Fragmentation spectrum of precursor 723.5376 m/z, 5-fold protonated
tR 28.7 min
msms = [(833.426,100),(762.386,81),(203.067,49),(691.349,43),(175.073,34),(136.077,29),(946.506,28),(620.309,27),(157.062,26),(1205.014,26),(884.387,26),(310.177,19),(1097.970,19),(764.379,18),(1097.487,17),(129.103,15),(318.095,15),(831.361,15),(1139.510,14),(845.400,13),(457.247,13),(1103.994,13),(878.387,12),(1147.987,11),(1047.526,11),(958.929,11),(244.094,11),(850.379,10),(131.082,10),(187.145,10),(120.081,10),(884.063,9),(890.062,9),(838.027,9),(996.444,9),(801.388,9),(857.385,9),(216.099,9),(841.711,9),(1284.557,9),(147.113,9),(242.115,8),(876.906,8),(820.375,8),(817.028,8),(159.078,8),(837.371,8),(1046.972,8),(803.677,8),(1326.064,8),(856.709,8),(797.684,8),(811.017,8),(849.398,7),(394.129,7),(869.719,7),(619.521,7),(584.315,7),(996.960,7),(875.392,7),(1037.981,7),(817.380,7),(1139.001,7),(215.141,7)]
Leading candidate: SDDQDEDAINKRHDIYYDTNTGTLAAAYFYK
Assignment confidence: confident, 99%
Could also be: none
Elemental formula: C158H229N41O57 | Bonds covered: 15 of 30 | From protein: Adenylate kinase (adk, A0A4P6I2T3) | Measured neutral mass: 3612.652 Da
Labelled peaks: y(1) 147.113; y(2) 310.177; y(3) 457.247; y(4) 620.309; y(5) 691.349; y(6) 762.386; y(7) 833.426; y(8) 946.506; b(2) 203.067; b(3) 318.095; b(15)++ 876.906; b(18)++ 1097.487; b(19)++ 1147.987; b(20)++ 1205.014; b(20)+++ 803.677; b(21)+++ 837.371; b(23)+++ 890.062; y(1)-H2O 129.103; b(19)-H2O++ 1139.001; b(23)-NH3++ 1326.064; a(2) 175.073; int TG-CO 131.082; int TG 159.078; int TL-CO 187.145; int TL 215.141; int TN 216.099; int DQ 244.094; immonium F 120.081; immonium Y 136.077; b(19)-H2O++ isotope 1139.510

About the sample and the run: Recorded for this sample: material: cells; genotype: wild type; treatment: electron donor: ethanol; dose: 20 mM; medium: sulfate basal medium with cobalt and vitamin B12; time: mid-exponential phase. Protease for the digest: trypsin. MS2 spectra: HCD, acquired on Orbitrap Exploris 480.